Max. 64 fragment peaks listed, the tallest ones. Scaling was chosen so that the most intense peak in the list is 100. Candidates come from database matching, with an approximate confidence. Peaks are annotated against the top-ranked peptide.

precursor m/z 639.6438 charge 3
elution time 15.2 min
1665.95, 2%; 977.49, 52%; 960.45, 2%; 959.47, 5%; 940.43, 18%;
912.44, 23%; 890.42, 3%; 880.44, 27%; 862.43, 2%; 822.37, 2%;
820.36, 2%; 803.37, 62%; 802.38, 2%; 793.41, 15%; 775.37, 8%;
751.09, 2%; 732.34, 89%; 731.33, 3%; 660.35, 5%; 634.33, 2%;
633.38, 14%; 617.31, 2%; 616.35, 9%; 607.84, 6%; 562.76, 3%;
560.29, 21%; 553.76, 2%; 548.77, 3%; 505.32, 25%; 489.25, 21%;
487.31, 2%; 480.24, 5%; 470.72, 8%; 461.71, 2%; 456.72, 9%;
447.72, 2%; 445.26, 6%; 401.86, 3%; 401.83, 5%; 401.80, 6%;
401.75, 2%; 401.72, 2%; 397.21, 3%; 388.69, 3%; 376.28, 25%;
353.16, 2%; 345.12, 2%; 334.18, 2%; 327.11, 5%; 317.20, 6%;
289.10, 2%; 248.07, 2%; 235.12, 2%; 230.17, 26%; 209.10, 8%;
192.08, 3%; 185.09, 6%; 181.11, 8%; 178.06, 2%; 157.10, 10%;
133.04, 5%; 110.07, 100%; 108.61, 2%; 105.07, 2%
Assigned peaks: 376.28 = y1, 505.32 = y2, 633.38 = y3, 793.41 = y4, 397.21 = y4^2, 880.44 = y5, 977.49 = y6, 489.25 = y6^2, 317.20 = b1, 445.26 = b2, 560.29 = b3, 617.31 = b4, 732.34 = b5, 803.37 = b6, 940.43 = b7, 470.72 = b7^2, 562.76 = b9^2, 487.31 = y2-18, 616.35 = y3-17, 388.69 = y4-17^2, 862.43 = y5-18, 480.24 = y6-18^2, 548.77 = y7-18^2, 461.71 = b7-18^2, 553.76 = b9-18^2, 775.37 = a6, 912.44 = a7, 157.10 = internal PS-28, 181.11 = internal AH-28, 185.09 = internal PS, 209.10 = internal AH, 235.12 = internal HP, 248.07 = internal SC(cam), 289.10 = internal C(cam)Q, 327.11 = internal PSC(cam)-18, 345.12 = internal PSC(cam), 110.07 = Imm-H, 133.04 = Imm-C(cam), 230.17 = intact tag
Call: (tmt)-SQDGDAHPSC(cam)QEK(tmt)
Estimated confidence: confident
Molecular formula: C72[13C]8H127N21[15N]2O29S
Monoisotopic mass: 1915.9100 Da
Mass error: -0.2 ppm
Share of listed intensity explained: 89%
Protein's organism: Rattus norvegicus
Residues whose order the peaks leave open: none

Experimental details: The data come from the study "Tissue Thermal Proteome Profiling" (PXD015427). Taxon: Rattus norvegicus. The peptides result from digestion with trypsin. Data were collected with HCD fragmentation on Q Exactive.